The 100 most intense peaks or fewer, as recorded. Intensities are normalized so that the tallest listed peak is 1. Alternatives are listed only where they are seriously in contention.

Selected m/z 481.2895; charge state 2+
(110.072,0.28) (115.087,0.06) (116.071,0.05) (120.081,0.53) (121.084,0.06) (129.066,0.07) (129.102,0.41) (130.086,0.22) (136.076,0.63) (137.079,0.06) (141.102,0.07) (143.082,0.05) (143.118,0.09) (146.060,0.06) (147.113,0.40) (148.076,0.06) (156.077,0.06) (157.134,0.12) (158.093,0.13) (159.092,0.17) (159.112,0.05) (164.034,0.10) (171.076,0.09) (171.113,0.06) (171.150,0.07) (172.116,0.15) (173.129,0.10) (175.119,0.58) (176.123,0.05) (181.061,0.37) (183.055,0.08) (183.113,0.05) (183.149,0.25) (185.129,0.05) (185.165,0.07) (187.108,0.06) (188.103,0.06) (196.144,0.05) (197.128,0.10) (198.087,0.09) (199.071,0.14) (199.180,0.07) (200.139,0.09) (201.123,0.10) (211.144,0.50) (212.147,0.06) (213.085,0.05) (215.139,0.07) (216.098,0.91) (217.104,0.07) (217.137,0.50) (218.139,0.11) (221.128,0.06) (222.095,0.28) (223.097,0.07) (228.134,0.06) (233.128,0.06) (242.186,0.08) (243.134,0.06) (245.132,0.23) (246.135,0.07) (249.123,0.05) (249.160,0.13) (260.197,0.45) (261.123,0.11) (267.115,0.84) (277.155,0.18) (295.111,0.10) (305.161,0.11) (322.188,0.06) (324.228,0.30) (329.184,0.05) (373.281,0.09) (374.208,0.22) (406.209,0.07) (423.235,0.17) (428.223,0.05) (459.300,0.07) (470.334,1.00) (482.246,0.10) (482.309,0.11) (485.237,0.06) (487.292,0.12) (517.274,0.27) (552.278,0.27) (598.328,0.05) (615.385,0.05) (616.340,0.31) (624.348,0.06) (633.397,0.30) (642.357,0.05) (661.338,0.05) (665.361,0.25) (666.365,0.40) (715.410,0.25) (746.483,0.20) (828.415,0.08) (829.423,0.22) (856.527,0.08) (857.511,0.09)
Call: SQIYPLLK, secure, 99%
Mods: none
Molecular formula: C46H76N10O12
Theoretical neutral mass: 960.5644 Da
Precursor mass error: +0.0 ppm
Backbone bonds with an ion: 6 of 7
Stretches of unproven order: S1-Q2
Annotation:
- y1, 147.113
- y2, 260.197
- y3, 373.281
- y4, 470.334
- y5, 633.397
- y6, 746.483
- b2, 216.098
- b3, 329.184
- y1-H2O, 129.102
- y1-NH3, 130.086
- y2-H2O, 242.186
- y7-NH3, 857.511
- b2-H2O, 198.087
- b2-NH3, 199.071
- a2, 188.103
- internal PLL, 324.228
- internal IYP, 374.208
- internal IYPL, 487.292
- Y immonium, 136.076
- Y immonium 13C, 137.079

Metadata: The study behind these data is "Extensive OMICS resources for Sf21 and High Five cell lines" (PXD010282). Species in the dataset: Spodoptera frugiperda and Trichoplusia ni. Recorded for this sample: strain: Sf21; material: cells; extract: tryptic peptides, high pH reversed-phase prefractionated; method: MaxQuant Andromeda peak list, HCD FTMS. The proteins were cleaved with trypsin. Fragment m/z values are singly charged equivalents where a charge could be assigned, and as recorded otherwise.